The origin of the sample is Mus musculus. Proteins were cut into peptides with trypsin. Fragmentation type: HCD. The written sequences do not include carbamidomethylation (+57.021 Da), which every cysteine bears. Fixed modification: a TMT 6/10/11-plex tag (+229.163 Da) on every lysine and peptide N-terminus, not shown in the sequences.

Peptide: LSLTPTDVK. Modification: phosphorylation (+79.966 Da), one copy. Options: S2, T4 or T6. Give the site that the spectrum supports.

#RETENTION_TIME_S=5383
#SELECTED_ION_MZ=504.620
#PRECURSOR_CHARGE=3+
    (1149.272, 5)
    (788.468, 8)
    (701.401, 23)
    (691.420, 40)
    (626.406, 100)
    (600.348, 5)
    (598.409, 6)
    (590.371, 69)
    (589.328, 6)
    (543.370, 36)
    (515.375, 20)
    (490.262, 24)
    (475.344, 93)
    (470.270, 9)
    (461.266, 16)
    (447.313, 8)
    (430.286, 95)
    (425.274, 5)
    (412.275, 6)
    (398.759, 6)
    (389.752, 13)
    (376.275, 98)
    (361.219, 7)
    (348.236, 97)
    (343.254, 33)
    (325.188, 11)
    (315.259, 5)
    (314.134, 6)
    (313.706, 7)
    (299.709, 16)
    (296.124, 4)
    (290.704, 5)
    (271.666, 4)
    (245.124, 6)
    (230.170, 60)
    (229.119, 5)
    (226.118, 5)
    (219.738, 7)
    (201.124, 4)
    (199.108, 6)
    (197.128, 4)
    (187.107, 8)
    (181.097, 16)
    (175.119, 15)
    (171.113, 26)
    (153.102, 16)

The site is T4: LSLT(ph)PTDVK. The observation of b2+ at 430.286 and b3+ at 543.370 is consistent with T4 and inconsistent with S2. On the basis of y4+ at 691.420 and y5+ at 788.468, the site that fits is T4, not T6.

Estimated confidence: 99%
Explained peaks:
internal PT-CO: 171.11
internal PT-H2O: 181.10
internal PT: 199.11
internal SL: 201.12
tag ion: 230.17
internal PTD-H2O: 296.12
internal PTD: 314.13
a1+: 315.26
b1+: 343.25
y1+: 376.28
b2-H2O+: 412.28
b2+: 430.29
y2+: 475.34
a3+: 515.38
b3+: 543.37
y3+: 590.37
b4-H3PO4+: 626.41
y4+: 691.42
y5+: 788.47